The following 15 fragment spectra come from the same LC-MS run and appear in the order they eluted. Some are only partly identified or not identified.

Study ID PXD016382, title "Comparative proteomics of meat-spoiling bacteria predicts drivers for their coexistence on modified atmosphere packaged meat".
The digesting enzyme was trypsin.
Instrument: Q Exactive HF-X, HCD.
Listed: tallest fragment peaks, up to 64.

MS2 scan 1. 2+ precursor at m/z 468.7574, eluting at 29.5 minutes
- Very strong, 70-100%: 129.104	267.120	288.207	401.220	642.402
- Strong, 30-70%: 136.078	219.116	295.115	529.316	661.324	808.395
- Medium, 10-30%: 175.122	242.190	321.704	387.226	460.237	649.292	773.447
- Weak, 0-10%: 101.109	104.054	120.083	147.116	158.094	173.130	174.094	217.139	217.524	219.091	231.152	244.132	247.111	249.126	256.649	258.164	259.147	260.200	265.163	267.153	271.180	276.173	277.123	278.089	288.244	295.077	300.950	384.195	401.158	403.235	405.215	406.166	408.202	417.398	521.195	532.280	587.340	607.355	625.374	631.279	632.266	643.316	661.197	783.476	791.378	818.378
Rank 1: YMLKPER
Certainty: highly likely
Molecular formula: C42H69N11O11S
Precursor mass error: +11.1 ppm
Explained intensity: 50%
Fragment ions:
m/z 101.109: immonium K
m/z 104.054: immonium M
m/z 136.078: immonium Y
m/z 158.094: y1-NH3
m/z 175.122: y1
m/z 242.190: internal LK
m/z 256.649: y4-NH3++
m/z 265.163: y4++
m/z 267.120: a2
m/z 295.115: b2
m/z 321.704: y5++
m/z 384.195: y3-NH3
m/z 387.226: y6++
m/z 401.220: y3
m/z 408.202: b3
m/z 529.316: y4
m/z 625.374: y5-NH3
m/z 642.402: y5
m/z 773.447: y6
Likely also present: KFEEDIR, charge 2, m/z 468.75; its peaks: b2 276.173, y2 288.207, y3 403.235, y4 532.280, b5 649.292, y5 661.324, y6 808.395

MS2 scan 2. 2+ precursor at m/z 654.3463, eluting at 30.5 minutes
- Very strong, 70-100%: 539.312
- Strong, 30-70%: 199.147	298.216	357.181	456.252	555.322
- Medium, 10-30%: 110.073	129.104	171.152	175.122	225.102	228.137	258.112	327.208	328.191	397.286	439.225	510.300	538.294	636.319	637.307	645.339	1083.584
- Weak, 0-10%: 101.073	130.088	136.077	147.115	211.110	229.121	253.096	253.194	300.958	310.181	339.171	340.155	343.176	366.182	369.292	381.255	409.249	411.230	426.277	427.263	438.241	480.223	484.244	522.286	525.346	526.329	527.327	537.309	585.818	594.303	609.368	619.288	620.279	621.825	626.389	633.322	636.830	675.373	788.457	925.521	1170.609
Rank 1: HSSAHLMANALR
Certainty: almost certain
Molecular formula: C54H90N20O16S
Precursor mass error: +16.5 ppm
Explained intensity: 16%
Fragment ions:
m/z 110.073: immonium H
m/z 175.122: y1
m/z 225.102: b2
m/z 585.818: y11++
m/z 633.322: b6
m/z 645.339: precursor-H2O++
m/z 675.373: y6
m/z 788.457: y7
m/z 925.521: y8
m/z 1083.584: y10
m/z 1170.609: y11

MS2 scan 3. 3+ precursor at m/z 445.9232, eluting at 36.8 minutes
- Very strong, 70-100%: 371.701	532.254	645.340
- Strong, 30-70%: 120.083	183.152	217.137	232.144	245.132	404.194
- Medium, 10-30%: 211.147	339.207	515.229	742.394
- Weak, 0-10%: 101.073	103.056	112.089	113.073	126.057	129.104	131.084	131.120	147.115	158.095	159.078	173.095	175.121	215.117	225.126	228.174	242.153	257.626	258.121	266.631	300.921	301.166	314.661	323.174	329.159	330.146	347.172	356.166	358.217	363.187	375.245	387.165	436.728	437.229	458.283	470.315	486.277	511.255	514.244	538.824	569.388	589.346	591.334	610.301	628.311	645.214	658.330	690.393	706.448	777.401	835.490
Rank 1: ASTGAIEHVPVVR
Certainty: highly likely
Molecular formula: C58H98N18O18
Precursor mass error: +12.8 ppm
Explained intensity: 4%
Fragment ions:
m/z 112.089: immonium R-NH3
m/z 131.084: a2
m/z 158.095: y1-NH3
m/z 159.078: b2
m/z 175.121: y1
m/z 470.315: y4
m/z 538.824: y10++
m/z 569.388: y5
m/z 589.346: y11++
m/z 706.448: y6
m/z 835.490: y7

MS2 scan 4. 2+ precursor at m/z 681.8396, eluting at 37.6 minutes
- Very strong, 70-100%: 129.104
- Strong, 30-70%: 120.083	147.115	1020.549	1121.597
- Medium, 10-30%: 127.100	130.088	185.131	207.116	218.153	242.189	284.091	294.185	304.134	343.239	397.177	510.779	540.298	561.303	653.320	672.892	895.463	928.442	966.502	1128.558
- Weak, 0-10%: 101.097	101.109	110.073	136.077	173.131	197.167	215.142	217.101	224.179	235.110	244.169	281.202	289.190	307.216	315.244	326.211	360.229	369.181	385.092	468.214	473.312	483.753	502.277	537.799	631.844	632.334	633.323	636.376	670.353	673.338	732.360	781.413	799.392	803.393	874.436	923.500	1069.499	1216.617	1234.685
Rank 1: FSSIEETSYTAK
Certainty: highly likely
Molecular formula: C60H91N13O23
Precursor mass error: +21.7 ppm
Explained intensity: 37%
Fragment ions:
m/z 101.109: immonium K
m/z 120.083: immonium F
m/z 129.104: y1-H2O
m/z 130.088: y1-NH3
m/z 136.077: immonium Y
m/z 147.115: y1
m/z 207.116: a2
m/z 217.101: b2-H2O
m/z 218.153: y2
m/z 235.110: b2
m/z 304.134: b3-H2O
m/z 653.320: y6-NH3
m/z 670.353: y6
m/z 799.392: y7
m/z 928.442: y8
m/z 1128.558: y10

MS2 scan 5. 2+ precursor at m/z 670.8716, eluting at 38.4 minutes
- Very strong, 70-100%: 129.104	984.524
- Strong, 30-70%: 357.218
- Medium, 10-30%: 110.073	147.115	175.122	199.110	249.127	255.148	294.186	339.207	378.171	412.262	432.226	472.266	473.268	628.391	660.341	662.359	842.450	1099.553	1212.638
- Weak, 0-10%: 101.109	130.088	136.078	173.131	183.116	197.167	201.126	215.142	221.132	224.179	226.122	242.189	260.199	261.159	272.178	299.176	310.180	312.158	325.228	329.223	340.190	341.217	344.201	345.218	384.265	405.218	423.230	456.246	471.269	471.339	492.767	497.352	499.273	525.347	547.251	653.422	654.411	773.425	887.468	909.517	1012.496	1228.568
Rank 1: KLDPNLIDQER
Certainty: almost certain
Molecular formula: C57H97N17O20
Precursor mass error: +14.2 ppm
Explained intensity: 43%
Fragment ions:
m/z 101.109: a1
m/z 175.122: y1
m/z 224.179: b2-H2O
m/z 242.189: b2
m/z 329.223: a3
m/z 339.207: b3-H2O
m/z 340.190: b3-NH3
m/z 357.218: b3
m/z 432.226: y3
m/z 492.767: y8++
m/z 547.251: y4
m/z 660.341: y5
m/z 662.359: precursor-NH3++
m/z 773.425: y6
m/z 887.468: y7
m/z 909.517: b8
m/z 984.524: y8
m/z 1099.553: y9
m/z 1212.638: y10

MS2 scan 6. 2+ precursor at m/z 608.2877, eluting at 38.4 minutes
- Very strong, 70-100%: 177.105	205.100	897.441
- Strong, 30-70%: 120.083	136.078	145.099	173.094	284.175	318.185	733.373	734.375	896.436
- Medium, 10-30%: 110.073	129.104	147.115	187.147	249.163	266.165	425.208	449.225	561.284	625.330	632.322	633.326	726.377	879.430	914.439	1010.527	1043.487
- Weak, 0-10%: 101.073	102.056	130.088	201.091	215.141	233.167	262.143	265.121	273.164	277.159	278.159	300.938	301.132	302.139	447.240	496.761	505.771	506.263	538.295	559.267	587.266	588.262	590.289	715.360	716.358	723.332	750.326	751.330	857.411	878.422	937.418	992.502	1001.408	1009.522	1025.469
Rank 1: TIEGTAM[+15.9949]SMMK
Certainty: about even
Lower-ranked matches: TIEGTAMSM[+15.9949]MK (less likely); TIEGTAMSMM[+15.9949]K (less likely)
Positional isomers that this scan does not fully resolve.
Fragment ions (first sequence):
m/z 102.056: immonium E
m/z 130.088: y1-NH3
m/z 147.115: y1
m/z 187.147: a2
m/z 215.141: b2
m/z 278.159: y2
m/z 937.418: y9-CH4SO
m/z 1001.408: y9

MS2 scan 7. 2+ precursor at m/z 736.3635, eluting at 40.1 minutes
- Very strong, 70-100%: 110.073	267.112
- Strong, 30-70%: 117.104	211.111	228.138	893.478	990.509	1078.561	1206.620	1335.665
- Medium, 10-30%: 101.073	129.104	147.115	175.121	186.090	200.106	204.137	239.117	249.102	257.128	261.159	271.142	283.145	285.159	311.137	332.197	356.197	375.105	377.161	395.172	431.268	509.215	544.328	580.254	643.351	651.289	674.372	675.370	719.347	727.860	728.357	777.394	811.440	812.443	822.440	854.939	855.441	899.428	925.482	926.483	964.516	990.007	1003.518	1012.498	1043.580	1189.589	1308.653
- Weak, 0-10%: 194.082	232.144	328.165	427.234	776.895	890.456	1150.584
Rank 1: VGGGGGGRPDMAQAGGK
Certainty: highly likely
Molecular formula: C58H98N22O21S
Precursor mass error: +8.6 ppm
Explained intensity: 12%
Fragment ions:
m/z 101.073: immonium Q
m/z 129.104: a2
m/z 147.115: y1
m/z 204.137: y2
m/z 261.159: y3
m/z 271.142: b4
m/z 328.165: b5
m/z 332.197: y4
m/z 727.860: precursor-NH3++
m/z 728.357: precursor-NH3++ 13C
Likely also present: VQGAAAGVMISASHNPAPDNGIK, charge 3, m/z 735.72; its peaks: b2 228.138, b3 285.159, b4 356.197, b5 427.234, y4 431.268, y6 643.351, y8 811.440, y9 925.482

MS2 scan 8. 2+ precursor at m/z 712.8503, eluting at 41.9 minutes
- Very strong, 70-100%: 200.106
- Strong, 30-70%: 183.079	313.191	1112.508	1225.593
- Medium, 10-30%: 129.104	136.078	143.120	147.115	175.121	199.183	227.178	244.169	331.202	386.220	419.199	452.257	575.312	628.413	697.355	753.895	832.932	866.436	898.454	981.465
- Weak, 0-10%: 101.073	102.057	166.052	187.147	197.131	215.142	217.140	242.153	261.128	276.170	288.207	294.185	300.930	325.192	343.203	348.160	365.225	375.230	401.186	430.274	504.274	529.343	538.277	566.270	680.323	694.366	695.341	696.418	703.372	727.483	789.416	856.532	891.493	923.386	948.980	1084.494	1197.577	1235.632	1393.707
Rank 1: AQLMDYQAEVEK
Certainty: almost certain
Molecular formula: C61H97N15O22S
Precursor mass error: +14.5 ppm
Explained intensity: 47%
Fragment ions:
m/z 101.073: immonium Q
m/z 102.057: immonium E
m/z 129.104: y1-H2O
m/z 136.078: immonium Y
m/z 147.115: y1
m/z 183.079: b2-NH3
m/z 200.106: b2
m/z 242.153: internal QL
m/z 313.191: b3
m/z 375.230: y3
m/z 504.274: y4
m/z 575.312: y5
m/z 703.372: y6
m/z 866.436: y7
m/z 981.465: y8
m/z 1112.508: y9
m/z 1225.593: y10
Likely also present: YYHEC[+57.0215]GLNNEEVVVVSPK, charge 3, m/z 712.68; its peaks: y2 244.169, y3 331.202, y4 430.274, y5 529.343, y6 628.413, y7 727.483, b7 923.386

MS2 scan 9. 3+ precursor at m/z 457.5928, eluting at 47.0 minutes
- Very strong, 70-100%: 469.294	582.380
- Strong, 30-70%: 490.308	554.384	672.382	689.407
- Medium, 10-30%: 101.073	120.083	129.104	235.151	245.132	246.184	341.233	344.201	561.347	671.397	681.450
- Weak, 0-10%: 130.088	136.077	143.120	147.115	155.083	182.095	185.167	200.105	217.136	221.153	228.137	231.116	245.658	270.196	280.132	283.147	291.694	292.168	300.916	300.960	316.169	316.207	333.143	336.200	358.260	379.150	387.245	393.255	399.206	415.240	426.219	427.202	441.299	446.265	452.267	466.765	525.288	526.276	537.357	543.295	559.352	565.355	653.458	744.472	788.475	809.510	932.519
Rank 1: FYKPFEIEVAK
Certainty: highly likely
Molecular formula: C68H99N13O17
Precursor mass error: +20.7 ppm
Explained intensity: 10%
Fragment ions:
m/z 120.083: immonium F
m/z 129.104: y1-H2O
m/z 130.088: y1-NH3
m/z 136.077: immonium Y
m/z 147.115: y1
m/z 283.147: a2
m/z 446.265: y4
m/z 466.765: y8++
m/z 559.352: y5
m/z 932.519: y8
Likely also present: RLAQLVQAPFVK, charge 3, m/z 457.29; its peaks: y2 246.184, b2 270.196, b3 341.233, y3 393.255, b4 469.294, y4 490.308, y5 561.347, b5 582.380, b6 681.450, y6 689.407, y7 788.475, b7 809.510

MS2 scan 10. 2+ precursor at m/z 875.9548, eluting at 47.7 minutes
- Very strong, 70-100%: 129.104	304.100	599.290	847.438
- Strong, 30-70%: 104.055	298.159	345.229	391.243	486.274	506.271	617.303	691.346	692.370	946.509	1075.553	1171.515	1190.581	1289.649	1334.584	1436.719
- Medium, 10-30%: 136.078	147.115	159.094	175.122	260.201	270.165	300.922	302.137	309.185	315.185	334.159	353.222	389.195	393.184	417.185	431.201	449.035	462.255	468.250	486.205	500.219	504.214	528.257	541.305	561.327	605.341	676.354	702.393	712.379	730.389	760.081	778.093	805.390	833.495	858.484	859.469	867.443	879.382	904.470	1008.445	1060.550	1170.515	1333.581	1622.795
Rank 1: KWFVDEVGVSSGDAVR
Certainty: almost certain
Molecular formula: C78H119N21O25
Precursor mass error: +15.1 ppm
Explained intensity: 35%
Fragment ions:
m/z 159.094: immonium W
m/z 175.122: y1
m/z 298.159: b2-NH3
m/z 315.185: b2
m/z 345.229: y3
m/z 462.255: b3
m/z 561.327: b4
m/z 676.354: b5
m/z 691.346: y7
m/z 805.390: b6
m/z 847.438: y9
m/z 867.443: precursor-NH3++
m/z 904.470: b7
m/z 946.509: y10
m/z 1060.550: b9
m/z 1075.553: y11
m/z 1190.581: y12
m/z 1289.649: y13
m/z 1436.719: y14
m/z 1622.795: y15
Likely also present: GDMIYYQDEEIMDK, charge 2, m/z 875.39; its peaks: y1 147.115, b3 304.100, y3 393.184, b4 417.185, y4 506.271, y7 879.382, y9 1170.515, y10 1333.581

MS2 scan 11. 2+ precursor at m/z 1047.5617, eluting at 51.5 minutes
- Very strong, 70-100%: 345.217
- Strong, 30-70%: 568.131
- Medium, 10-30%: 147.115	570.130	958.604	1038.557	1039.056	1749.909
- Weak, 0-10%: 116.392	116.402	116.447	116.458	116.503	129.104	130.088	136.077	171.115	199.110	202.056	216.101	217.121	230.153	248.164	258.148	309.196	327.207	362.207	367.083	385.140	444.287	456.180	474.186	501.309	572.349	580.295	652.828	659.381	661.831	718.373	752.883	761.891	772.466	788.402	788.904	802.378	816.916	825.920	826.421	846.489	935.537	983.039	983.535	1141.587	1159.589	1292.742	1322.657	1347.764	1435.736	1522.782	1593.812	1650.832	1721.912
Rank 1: EASDAATRPFIYLSAGVPTK
Certainty: almost certain
Molecular formula: C94H148N24O30
Precursor mass error: +14.1 ppm
Explained intensity: 73%
Fragment ions:
m/z 129.104: y1-H2O
m/z 130.088: y1-NH3
m/z 136.077: immonium Y
m/z 147.115: y1
m/z 171.115: internal PT-CO
m/z 199.110: internal PT
m/z 216.101: internal SAG
m/z 230.153: y2-H2O
m/z 248.164: y2
m/z 327.207: y3-H2O
m/z 345.217: y3
m/z 385.140: b4-H2O
m/z 444.287: y4
m/z 456.180: b5-H2O
m/z 474.186: b5
m/z 501.309: y5
m/z 572.349: y6
m/z 580.295: b11++
m/z 652.828: b12-H2O++
m/z 659.381: y7
m/z 661.831: b12++
m/z 718.373: b13++
m/z 752.883: b14-H2O++
m/z 761.891: b14++
m/z 772.466: y8
m/z 788.402: b15-H2O++
m/z 788.904: b15-H2O++ 13C
m/z 802.378: b8
m/z 816.916: b16-H2O++
m/z 825.920: b16++
m/z 826.421: b16++ 13C
m/z 846.489: y16++
m/z 935.537: y9
m/z 983.039: y19++
m/z 983.535: y19++ 13C
m/z 1038.557: precursor-H2O++
m/z 1039.056: precursor-NH3++
m/z 1141.587: b11-H2O
m/z 1159.589: b11
m/z 1292.742: y12
m/z 1322.657: b12
m/z 1435.736: b13
m/z 1522.782: b14
m/z 1593.812: b15
m/z 1650.832: b16
m/z 1721.912: a17
m/z 1749.909: b17

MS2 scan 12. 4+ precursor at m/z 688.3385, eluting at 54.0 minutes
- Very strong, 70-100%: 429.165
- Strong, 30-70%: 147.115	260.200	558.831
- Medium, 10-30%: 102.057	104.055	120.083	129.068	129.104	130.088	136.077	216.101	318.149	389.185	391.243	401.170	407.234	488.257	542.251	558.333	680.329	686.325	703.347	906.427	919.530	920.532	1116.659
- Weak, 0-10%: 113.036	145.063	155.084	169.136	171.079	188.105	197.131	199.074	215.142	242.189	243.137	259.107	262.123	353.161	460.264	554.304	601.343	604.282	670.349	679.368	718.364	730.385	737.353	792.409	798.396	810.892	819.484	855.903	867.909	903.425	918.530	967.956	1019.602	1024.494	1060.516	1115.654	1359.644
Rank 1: TNPGYAVIEANFNPAMHMHTFPYK
Certainty: almost certain
Molecular formula: C126H180N32O34S2
Precursor mass error: +17.0 ppm
Explained intensity: 45%
Fragment ions:
m/z 102.057: immonium E
m/z 104.055: immonium M
m/z 120.083: immonium F
m/z 129.104: y1-H2O
m/z 130.088: y1-NH3
m/z 136.077: immonium Y
m/z 147.115: y1
m/z 188.105: a2
m/z 199.074: b2-NH3
m/z 216.101: b2
m/z 318.149: internal PGY
m/z 389.185: internal PGYA
m/z 407.234: y3
m/z 488.257: internal PGYAV
m/z 554.304: y4
m/z 601.343: internal PGYAVI
m/z 604.282: b6
m/z 680.329: y11++
m/z 686.325: b7-NH3
m/z 703.347: b7
m/z 737.353: y12++
m/z 792.409: y6
m/z 810.892: y13++
m/z 867.909: y14++
m/z 903.425: y15++
m/z 906.427: y7-NH3
m/z 967.956: y16++
m/z 1024.494: y17++
m/z 1060.516: y8
m/z 1359.644: y11

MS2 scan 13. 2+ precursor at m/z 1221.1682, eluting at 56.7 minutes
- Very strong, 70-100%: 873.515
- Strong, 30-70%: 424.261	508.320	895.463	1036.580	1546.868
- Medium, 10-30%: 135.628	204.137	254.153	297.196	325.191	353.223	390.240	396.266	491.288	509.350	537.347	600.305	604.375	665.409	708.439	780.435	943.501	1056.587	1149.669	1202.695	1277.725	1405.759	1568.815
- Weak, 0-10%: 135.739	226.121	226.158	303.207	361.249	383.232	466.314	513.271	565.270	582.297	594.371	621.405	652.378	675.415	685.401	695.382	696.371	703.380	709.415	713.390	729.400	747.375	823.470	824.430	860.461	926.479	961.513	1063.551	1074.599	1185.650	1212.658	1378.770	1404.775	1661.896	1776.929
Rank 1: APGVVLQDDPATQLYPTALTSVGK
Certainty: almost certain
Molecular formula: C109H177N27O36
Precursor mass error: +15.1 ppm
Explained intensity: 67%
Fragment ions:
m/z 204.137: y2
m/z 226.121: b3
m/z 254.153: internal PGV
m/z 297.196: a4
m/z 303.207: y3
m/z 325.191: b4
m/z 353.223: internal PGVV
m/z 383.232: internal PTAL
m/z 390.240: y4
m/z 396.266: a5
m/z 424.261: b5
m/z 491.288: y5
m/z 509.350: a6
m/z 537.347: b6
m/z 594.371: internal PGVVLQ
m/z 604.375: y6
m/z 665.409: b7
m/z 675.415: y7
m/z 780.435: b8
m/z 873.515: y9
m/z 895.463: b9
m/z 1036.580: y10
m/z 1063.551: b11
m/z 1149.669: y11
m/z 1185.650: y23++
m/z 1212.658: precursor-NH3++
m/z 1277.725: y12
m/z 1378.770: y13
m/z 1405.759: b14
m/z 1546.868: y15
m/z 1568.815: b15
m/z 1661.896: y16
m/z 1776.929: y17

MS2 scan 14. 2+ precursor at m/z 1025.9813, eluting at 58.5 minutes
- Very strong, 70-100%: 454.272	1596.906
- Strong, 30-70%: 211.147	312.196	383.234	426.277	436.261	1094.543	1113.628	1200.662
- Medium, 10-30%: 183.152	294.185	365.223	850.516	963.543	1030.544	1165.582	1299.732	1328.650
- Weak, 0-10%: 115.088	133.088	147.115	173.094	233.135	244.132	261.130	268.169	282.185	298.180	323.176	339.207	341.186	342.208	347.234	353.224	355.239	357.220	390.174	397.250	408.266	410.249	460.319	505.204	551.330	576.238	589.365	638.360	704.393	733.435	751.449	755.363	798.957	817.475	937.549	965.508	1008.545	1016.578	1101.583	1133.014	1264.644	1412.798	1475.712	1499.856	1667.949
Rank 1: M[+15.9949]LEDAFYAPLEFGTAGM[+15.9949]R
Certainty: highly likely
Molecular formula: C91H135N21O29S2
Precursor mass error: +14.8 ppm
Explained intensity: 14%
Fragment ions:
m/z 233.135: a2
m/z 261.130: b2
m/z 390.174: b3
m/z 505.204: b4
m/z 576.238: b5
m/z 755.363: y7
m/z 1030.544: y10-CH4SO
m/z 1094.543: y10
m/z 1101.583: y11-CH4SO
m/z 1165.582: y11
m/z 1264.644: y12-CH4SO
m/z 1328.650: y12
m/z 1475.712: y13

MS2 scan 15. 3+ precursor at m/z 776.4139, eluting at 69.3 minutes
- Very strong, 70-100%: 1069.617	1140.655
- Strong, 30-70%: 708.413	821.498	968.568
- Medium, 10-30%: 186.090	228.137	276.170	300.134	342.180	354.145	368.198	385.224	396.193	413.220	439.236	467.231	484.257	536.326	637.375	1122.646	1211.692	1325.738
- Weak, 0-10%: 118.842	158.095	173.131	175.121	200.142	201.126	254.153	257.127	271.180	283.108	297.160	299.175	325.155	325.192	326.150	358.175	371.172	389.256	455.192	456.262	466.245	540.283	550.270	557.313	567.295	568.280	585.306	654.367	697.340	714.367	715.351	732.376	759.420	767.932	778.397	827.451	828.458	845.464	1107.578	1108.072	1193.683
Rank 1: ISDDELFLLDFLKPWSNFK
Certainty: about even
Fragment ions:
m/z 173.131: a2
m/z 201.126: b2
m/z 276.170: y2-H2O
m/z 778.397: y6
m/z 1107.578: y18++
m/z 1108.072: y18++ 13C